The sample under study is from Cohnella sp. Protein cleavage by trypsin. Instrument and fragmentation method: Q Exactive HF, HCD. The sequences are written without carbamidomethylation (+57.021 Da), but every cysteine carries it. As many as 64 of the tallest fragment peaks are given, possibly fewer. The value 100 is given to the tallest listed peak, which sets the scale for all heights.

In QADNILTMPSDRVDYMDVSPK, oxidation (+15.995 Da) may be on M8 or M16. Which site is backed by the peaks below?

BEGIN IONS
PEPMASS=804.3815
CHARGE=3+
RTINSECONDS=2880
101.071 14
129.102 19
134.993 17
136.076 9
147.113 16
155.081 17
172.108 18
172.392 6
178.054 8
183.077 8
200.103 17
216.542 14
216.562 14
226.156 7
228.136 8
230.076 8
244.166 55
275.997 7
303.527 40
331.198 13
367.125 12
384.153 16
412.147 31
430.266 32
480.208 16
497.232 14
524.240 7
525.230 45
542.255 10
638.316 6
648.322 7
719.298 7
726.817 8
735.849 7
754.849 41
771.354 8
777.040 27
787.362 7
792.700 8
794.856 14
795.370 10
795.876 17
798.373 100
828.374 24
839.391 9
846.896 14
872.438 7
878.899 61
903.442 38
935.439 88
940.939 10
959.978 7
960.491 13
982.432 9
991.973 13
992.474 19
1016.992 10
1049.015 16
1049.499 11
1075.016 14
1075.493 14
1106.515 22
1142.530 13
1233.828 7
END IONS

So it is M8: QADNILTM(ox)PSDRVDYMDVSPK. Ion evidence (y13++ at 754.849 and y7+ at 839.391) fits M8, not M16.

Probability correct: 99%
Identified fragments:
a1+: 101.07
y1-H2O+: 129.10
Imm-Y: 136.08
y1+: 147.11
a2+: 172.11
b2-NH3+: 183.08
b2+: 200.10
y2-H2O+: 226.16
int(NI): 228.14
int(DN): 230.08
y2+: 244.17
y3+: 331.20
b4-NH3+: 412.15
y4+: 430.27
b5-H2O+: 524.24
b5-NH3+: 525.23
b5+: 542.26
b6-NH3+: 638.32
y13++: 754.85
parent-H2O+++: 798.37
y14++: 828.37
y7+: 839.39
y15-CH4SO++: 846.90
y15++: 878.90
y16-CH4SO++: 903.44
y16++: 935.44
y17-CH4SO++: 959.98
b17-H2O++: 982.43
y17++: 991.97
y17++ isotope: 992.47
y18++: 1049.02
b19-H2O++: 1075.49
y19++: 1106.52